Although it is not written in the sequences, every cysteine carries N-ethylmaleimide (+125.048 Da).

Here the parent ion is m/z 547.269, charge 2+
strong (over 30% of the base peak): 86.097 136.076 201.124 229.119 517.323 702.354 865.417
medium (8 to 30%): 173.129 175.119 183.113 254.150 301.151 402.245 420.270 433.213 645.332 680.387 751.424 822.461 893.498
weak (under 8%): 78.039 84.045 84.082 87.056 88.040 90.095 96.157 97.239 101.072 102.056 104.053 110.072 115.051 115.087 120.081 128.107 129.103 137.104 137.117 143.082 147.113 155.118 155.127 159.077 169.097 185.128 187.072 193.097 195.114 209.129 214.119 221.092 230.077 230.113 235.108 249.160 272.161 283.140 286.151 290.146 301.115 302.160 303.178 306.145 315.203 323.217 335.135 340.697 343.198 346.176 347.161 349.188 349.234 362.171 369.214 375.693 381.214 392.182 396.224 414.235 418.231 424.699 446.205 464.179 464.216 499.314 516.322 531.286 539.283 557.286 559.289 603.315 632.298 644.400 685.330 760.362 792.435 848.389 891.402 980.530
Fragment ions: immonium E-H2O = 84.045, immonium L/I = 86.097, immonium N = 87.056, a1 = 88.040, immonium Q = 101.072, immonium E = 102.056, immonium Y = 136.076, y1 = 175.119, int(YG-CO) = 193.097, a2 = 201.124, int(YG) = 221.092, b2 = 229.119, y2-NH3 = 286.151, int(GNE) = 301.115, y2 = 303.178, int(YGN) = 335.135, b3 = 392.182, y3 = 402.245, y7-NH3++ = 424.699, y7++ = 433.213, int(YGNE) = 464.179, y4 = 531.286, y5 = 645.332, y6-NH3 = 685.330, y6 = 702.354, y7-NH3 = 848.389, y7 = 865.417
Best hit: DLYGNEVQR (confidence 0.99)
Modifications: none
Formula: C46H72N14O17
Share of listed intensity explained: 57%
Backbone bonds with an ion: 7 of 8
Observed mass: 1092.523 Da
Residues whose order the peaks leave open: D1-L2

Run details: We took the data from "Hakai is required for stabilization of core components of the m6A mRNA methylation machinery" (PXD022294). organism=Drosophila melanogaster. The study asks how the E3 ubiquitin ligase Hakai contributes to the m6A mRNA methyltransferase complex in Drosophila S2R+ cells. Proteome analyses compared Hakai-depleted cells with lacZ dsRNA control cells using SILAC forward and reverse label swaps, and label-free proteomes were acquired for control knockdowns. Conditions of this sample: strain: S2R+; material: cells; silac mix: Hakai knockdown (heavy) vs lacZ control knockdown (light), forward. Protease: trypsin. Measured on Q Exactive Plus (HCD).